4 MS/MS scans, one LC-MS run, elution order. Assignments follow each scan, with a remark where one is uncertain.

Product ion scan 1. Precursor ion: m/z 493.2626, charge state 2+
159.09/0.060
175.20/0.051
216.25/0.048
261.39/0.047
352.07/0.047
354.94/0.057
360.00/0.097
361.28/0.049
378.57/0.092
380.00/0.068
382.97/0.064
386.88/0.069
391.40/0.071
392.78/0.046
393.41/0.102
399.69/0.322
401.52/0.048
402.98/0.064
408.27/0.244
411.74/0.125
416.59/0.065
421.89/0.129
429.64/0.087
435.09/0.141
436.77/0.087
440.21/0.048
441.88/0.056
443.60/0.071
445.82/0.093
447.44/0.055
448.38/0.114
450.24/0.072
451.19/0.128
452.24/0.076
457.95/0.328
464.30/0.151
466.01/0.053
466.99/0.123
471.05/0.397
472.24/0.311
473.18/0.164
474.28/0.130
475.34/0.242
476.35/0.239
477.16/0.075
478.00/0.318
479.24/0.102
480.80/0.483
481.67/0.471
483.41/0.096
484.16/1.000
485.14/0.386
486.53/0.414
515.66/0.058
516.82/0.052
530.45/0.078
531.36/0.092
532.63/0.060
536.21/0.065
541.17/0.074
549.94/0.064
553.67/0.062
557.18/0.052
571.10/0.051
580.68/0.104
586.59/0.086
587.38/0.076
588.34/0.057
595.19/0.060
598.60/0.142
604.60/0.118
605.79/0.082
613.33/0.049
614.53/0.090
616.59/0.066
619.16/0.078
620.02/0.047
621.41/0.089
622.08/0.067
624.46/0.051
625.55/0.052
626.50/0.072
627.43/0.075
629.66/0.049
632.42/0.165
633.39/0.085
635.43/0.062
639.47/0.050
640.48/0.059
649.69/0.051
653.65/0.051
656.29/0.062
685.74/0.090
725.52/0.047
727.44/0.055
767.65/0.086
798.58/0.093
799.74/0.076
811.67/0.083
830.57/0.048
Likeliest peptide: none found

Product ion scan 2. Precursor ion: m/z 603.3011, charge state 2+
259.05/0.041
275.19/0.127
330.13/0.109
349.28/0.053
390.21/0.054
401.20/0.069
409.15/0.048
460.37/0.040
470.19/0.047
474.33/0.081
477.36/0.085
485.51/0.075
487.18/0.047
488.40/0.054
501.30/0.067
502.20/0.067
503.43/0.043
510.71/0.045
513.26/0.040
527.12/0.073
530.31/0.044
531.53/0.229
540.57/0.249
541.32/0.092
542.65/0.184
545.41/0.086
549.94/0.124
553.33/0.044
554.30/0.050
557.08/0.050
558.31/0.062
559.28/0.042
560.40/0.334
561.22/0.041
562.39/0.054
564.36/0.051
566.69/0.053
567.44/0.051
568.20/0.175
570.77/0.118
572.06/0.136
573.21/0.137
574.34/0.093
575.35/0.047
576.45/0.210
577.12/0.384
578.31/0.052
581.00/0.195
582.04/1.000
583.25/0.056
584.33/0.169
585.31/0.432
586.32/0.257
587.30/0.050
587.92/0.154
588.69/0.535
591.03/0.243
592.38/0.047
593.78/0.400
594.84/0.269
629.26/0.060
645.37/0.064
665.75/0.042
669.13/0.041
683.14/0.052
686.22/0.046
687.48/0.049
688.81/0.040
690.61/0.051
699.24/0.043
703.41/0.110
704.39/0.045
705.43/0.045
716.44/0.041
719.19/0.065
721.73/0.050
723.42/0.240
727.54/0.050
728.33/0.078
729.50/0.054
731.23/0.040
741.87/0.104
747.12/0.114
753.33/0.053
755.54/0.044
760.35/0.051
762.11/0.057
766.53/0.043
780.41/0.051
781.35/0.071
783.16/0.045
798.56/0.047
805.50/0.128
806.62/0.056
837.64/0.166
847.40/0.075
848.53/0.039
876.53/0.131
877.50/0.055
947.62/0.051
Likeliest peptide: no peptide assigned

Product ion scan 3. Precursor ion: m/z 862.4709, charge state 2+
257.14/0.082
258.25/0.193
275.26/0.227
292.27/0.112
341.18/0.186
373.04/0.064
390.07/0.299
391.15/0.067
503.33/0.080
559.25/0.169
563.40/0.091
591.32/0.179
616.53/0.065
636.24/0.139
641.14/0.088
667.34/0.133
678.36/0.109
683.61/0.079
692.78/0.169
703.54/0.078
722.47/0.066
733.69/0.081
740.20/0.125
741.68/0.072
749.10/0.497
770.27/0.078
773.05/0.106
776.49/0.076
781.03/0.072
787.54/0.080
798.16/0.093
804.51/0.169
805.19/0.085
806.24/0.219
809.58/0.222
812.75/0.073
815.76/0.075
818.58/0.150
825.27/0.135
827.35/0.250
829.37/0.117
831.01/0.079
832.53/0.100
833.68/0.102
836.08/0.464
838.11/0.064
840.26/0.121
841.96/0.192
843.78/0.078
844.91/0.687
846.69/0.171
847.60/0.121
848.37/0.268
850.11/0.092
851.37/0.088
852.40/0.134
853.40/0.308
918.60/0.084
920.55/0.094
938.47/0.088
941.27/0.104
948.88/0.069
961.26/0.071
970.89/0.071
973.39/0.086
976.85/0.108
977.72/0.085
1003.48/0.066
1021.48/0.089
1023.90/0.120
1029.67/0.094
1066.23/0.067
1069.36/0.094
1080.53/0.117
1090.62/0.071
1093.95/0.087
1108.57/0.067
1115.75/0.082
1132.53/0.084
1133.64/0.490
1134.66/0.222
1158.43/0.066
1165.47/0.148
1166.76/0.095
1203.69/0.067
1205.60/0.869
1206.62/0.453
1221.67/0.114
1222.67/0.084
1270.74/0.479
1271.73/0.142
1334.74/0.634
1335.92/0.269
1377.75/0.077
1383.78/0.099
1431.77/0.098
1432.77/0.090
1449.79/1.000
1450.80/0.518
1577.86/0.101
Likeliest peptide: no confident match

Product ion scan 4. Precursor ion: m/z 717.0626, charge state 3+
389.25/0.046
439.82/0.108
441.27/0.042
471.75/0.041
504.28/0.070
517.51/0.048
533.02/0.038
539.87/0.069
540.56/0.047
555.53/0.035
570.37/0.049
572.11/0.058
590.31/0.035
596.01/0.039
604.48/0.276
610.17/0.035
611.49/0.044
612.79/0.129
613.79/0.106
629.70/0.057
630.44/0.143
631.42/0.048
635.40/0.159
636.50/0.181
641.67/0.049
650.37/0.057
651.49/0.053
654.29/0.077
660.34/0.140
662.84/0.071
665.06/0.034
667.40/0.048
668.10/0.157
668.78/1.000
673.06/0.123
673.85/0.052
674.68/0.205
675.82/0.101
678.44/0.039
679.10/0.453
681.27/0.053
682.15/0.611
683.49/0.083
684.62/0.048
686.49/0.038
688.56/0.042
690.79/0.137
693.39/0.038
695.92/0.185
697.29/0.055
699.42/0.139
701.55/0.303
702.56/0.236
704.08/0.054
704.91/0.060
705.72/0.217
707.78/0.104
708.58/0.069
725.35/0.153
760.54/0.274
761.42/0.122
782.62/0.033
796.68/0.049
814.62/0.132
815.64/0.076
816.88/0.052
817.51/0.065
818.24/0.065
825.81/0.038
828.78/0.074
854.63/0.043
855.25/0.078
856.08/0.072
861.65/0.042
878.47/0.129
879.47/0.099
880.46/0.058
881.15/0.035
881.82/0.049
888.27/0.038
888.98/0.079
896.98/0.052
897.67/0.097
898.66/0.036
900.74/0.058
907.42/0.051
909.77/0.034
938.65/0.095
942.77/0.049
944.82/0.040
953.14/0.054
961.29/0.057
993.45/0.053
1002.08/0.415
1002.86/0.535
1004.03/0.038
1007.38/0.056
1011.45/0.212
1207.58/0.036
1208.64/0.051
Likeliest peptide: unknown

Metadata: Sampled organism(s): Mus musculus. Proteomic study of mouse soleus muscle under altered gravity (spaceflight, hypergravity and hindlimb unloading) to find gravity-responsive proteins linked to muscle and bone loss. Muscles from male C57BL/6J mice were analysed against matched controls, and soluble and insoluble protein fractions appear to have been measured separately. The sample: strain: C57BL/6J; material: soleus muscle; treatment: hindlimb unloading. Proteins were digested with trypsin. Instrument used: LTQ Orbitrap Elite. Fragment m/z values are accurate only to about 0.5.